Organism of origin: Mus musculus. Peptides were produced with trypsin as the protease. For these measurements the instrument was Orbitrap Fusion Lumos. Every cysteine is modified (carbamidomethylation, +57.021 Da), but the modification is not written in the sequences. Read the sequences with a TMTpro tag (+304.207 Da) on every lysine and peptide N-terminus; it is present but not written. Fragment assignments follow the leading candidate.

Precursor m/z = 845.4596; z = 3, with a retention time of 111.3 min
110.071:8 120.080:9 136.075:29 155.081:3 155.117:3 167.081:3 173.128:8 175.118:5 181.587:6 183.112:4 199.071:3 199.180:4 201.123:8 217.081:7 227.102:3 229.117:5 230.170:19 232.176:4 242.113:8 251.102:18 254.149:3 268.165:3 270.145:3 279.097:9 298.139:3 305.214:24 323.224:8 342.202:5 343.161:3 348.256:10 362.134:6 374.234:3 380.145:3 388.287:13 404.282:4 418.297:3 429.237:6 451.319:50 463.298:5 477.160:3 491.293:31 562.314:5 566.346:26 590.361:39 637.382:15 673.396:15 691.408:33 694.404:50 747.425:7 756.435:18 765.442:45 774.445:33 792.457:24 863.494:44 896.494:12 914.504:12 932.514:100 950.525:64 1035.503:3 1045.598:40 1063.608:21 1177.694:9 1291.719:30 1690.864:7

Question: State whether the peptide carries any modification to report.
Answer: No.

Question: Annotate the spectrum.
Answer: 136.075 imm(Y) | 173.128 internal-VT-CO | 183.112 internal-VT-H2O | 199.071 internal-DT-H2O | 201.123 internal-VT | 217.081 internal-DT | 229.117 internal-LD | 251.102 internal-DY-CO | 279.097 internal-DY | 305.214 tag ion | 342.202 internal-LLD | 362.134 internal-YDT-H2O | 380.145 internal-YDT | 429.237 internal-SLLD | 451.319 y1+ | 463.298 a1+ | 491.293 b1+ | 566.346 y2+ | 590.361 b2+ | 637.382 y3+ | 673.396 b3-H2O+ | 691.408 b3+ | 694.404 y4+ | 747.425 y5-H2O+ | 765.442 y5+ | 774.445 b4-H2O+ | 792.457 b4+ | 863.494 b5+ | 932.514 b6-H2O+ | 950.525 b6+ | 1045.598 b7-H2O+ | 1063.608 b7+ | 1291.719 b9+

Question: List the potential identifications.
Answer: WVTTASLLDYDTVAGADK - 99%

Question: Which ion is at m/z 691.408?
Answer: m/z: 691.408 | Ion: b3+ | Description: the first 3 residues (WVT), charge 1+

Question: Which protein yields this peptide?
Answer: Splicing factor 3B subunit 3 (Sf3b3, Q921M3), residues 1032 to 1049.

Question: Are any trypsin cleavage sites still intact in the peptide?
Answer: No missed sites.

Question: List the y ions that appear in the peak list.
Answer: y1, y2, y3, y4 and y5.